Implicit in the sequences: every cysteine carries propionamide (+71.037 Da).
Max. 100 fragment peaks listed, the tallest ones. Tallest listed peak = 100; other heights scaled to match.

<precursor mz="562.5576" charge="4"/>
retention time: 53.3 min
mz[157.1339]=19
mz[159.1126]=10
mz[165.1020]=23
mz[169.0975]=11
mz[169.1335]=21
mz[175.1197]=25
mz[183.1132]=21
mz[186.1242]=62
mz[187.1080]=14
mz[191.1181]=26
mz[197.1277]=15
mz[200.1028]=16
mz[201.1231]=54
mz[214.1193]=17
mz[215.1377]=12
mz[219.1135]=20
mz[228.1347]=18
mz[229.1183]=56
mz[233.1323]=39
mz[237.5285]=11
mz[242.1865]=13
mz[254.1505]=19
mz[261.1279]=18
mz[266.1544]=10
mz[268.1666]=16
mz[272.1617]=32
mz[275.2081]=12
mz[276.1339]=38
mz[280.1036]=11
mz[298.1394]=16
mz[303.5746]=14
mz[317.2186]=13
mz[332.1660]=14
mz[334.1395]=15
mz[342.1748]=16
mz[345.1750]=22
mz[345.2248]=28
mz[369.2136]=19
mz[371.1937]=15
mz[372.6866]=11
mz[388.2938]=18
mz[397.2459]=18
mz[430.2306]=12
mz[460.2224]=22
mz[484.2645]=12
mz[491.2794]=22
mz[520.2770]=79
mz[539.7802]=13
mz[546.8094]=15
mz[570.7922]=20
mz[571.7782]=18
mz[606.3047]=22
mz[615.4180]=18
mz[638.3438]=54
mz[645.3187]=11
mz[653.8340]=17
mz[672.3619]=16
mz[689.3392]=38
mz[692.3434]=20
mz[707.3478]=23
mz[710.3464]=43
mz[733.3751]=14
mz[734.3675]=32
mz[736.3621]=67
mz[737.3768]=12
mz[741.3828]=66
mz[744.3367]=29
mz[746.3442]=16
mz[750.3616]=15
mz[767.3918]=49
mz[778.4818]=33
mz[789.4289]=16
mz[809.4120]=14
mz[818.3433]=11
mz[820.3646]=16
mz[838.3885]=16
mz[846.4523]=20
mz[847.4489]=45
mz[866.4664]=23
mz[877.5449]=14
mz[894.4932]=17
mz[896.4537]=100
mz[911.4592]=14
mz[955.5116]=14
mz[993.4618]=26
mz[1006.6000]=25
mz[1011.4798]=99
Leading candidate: M[Oxidation]LAQPLKDNDVEVYNIIKK (very strong)
Modified residues: oxidation on M1
Chemical formula: C100H167N25O31S
Precursor mass error: +1.4 ppm
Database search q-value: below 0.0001
Protein match: Serine hydroxymethyltransferase, cytosolic (SHMT1, Q5E9P9)
Location: 21-39
Marked peaks: 275.2081 (y2); 388.2938 (y3); 615.4180 (y5); 778.4818 (y6); 877.5449 (y7); 1006.6000 (y8); 789.4289 (y13^2); 894.4932 (y15^2); 261.1279 (b2); 332.1660 (b3); 460.2224 (b4); 571.7782 (b10^2); 197.1277 (b2-CH4SO); 268.1666 (b3-CH4SO); 896.4537 (b8-NH3); 233.1323 (a2)

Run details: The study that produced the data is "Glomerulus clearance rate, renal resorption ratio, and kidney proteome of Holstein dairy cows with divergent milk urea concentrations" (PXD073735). The biological material was derived from Bos taurus. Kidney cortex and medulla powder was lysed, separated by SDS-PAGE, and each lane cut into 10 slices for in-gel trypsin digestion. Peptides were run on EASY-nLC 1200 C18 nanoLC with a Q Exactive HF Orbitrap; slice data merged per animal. The sample: strain: German Holstein; material: kidney cortex and medulla; medium: total mixed ration, 15% crude protein. The sample was digested using trypsin. The peptides were measured on Q Exactive HF.